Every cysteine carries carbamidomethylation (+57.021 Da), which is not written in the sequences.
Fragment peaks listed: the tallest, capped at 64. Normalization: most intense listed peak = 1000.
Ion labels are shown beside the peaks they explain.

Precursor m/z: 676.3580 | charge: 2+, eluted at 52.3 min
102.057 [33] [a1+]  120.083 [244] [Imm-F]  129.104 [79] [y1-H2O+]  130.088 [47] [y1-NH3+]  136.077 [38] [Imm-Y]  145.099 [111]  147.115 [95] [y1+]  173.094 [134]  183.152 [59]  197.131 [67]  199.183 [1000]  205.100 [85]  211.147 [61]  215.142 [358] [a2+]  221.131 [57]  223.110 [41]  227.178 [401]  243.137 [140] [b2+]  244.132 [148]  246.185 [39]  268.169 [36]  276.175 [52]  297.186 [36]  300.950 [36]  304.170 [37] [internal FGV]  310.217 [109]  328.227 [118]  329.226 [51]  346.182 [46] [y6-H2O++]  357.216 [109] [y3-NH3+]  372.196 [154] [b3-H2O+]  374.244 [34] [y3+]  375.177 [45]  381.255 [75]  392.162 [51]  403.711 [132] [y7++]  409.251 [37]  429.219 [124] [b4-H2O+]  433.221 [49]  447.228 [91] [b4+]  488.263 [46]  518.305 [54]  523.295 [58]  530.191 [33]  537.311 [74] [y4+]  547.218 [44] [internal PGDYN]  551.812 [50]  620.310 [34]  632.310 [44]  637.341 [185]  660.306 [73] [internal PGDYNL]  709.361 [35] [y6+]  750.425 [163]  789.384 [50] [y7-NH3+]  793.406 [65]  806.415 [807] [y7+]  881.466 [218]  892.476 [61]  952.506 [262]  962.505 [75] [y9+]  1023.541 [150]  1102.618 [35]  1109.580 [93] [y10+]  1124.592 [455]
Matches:
1) EIFGVPGDYNLK, almost certain, 99%
Theoretical neutral mass: 1350.6820 Da
Precursor mass error: +14.4 ppm
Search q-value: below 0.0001
Precursor neutral mass: 1350.701 Da
Residues the ladder does not order: E1-I2, G7-D8, N10-L11
Probable second peptide in the scan: IITAAMINNYVK/2 at m/z 675.89, with b2+ 227.178; y2+ 246.185; b3+ 328.227; y3+ 409.251; y4+ 523.295; y5+ 637.341; y6+ 750.425; y7+ 881.466; y8+ 952.506; y9+ 1023.541; y10+ 1124.592

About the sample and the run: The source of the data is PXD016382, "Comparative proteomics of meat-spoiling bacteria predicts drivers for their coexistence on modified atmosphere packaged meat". Experimental condition: material: bacterial cells; medium: meat simulation medium; time: exponential growth phase. Protein digestion was performed with trypsin. Instrument used: Q Exactive HF-X. Fragmentation used: HCD.